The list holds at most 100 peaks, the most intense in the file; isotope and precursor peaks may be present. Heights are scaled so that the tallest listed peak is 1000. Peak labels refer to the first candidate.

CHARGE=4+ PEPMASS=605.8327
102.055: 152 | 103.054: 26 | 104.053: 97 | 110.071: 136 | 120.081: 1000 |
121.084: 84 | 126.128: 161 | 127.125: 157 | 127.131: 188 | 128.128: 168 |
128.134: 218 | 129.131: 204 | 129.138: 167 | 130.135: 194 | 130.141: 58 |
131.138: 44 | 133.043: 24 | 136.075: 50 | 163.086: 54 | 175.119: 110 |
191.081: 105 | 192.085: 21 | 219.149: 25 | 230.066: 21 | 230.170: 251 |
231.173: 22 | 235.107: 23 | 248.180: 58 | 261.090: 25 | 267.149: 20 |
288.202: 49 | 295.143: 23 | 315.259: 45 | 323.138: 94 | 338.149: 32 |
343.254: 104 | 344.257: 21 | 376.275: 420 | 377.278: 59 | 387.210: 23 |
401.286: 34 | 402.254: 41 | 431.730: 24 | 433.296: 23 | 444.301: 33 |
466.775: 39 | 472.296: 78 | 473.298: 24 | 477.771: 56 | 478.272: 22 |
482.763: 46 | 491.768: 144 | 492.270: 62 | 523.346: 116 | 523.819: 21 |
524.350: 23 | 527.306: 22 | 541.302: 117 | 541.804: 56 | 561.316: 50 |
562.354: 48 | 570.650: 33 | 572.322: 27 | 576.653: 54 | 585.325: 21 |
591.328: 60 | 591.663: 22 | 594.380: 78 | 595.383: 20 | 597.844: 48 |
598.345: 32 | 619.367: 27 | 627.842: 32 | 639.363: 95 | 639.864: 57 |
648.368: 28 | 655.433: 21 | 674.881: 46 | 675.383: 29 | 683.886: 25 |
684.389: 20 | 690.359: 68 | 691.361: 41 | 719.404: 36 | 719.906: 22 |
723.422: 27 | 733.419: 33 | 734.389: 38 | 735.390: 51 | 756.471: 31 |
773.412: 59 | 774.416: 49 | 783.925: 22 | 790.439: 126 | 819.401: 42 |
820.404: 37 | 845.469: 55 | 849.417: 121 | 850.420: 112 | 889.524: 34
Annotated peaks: 376.275: y1 +K[TMT6plex], 523.346: y2 +F, 594.380: y3 +A, 723.422: y4 +E, 343.254: b1 +[TMT6plex]-L, 845.469: b6, 491.768: b7 2+ +H, 541.302: b8 2+ +V, 597.844: b9 2+ +L, 648.368: b10 2+ +T, 683.886: b11 2+ +A, 719.404: b12 2+ +A, 783.925: b13 2+ +E, 482.763: b7-H2O 2+, 639.363: b10-H2O 2+, 674.881: b11-H2O 2+, 315.259: a1, 261.090: internal EM, 102.055: Imm-E, 104.053: Imm-M, 110.071: Imm-H, 120.081: Imm-F, 230.170: whole tag, 126.128: tag reporter, 127.125: tag reporter, 127.131: tag reporter, 128.128: tag reporter, 128.134: tag reporter, 129.131: tag reporter, 129.138: tag reporter, 130.135: tag reporter, 130.141: tag reporter, 131.138: tag reporter, 121.084: Imm-F 13C, 231.173: whole tag 13C, 344.257: b1 13C, 377.278: y1 13C, 492.270: b7 2+ 13C, 524.350: y2 13C, 541.804: b8 2+ 13C, 595.383: y3 13C, 598.345: b9 2+ 13C, 639.864: b10-H2O 2+ 13C, 675.383: b11-H2O 2+ 13C, 684.389: b11 2+ 13C, 719.906: b12 2+ 13C
Best candidate: [TMT6plex]-LPNFGSHVLTAAEMEAFK[TMT6plex]
Confidence: almost certain
Close rivals: none
Mods: a TMT 6/10/11-plex tag on the N-terminus and a TMT 6/10/11-plex tag on K18; Chemical formula: C105[13C]8H176N24[15N]2O30S; Theoretical neutral mass: 2419.2975 Da; Mass error: +1.7 ppm; Share of listed intensity explained: 68%; Bonds covered: 13 of 17; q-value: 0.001; Measured neutral mass: 2419.302 Da; Residues whose order the peaks leave open: P2-S6
Apparently also in the isolation window: [TMT6plex]-IEFDDFEEC[Carbamidomethyl]LLR (3+, m/z 605.63): 175.119: y1, 288.202: y2, 401.286: y3, 472.296: b2, 561.316: y4, 619.367: b3, 690.359: y5, 734.389: b4, 819.401: y6, 849.417: b5

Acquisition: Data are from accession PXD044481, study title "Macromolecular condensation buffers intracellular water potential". Species sampled: Mus musculus. Recorded for this sample: material: primary lung fibroblasts; tmt channels: control, hypoosmotic, hyperosmotic, low temperature, high temperature (duplicates) mixed in one run. Digestion protease: trypsin. Peptides were fragmented with HCD and the spectra were recorded on Q Exactive.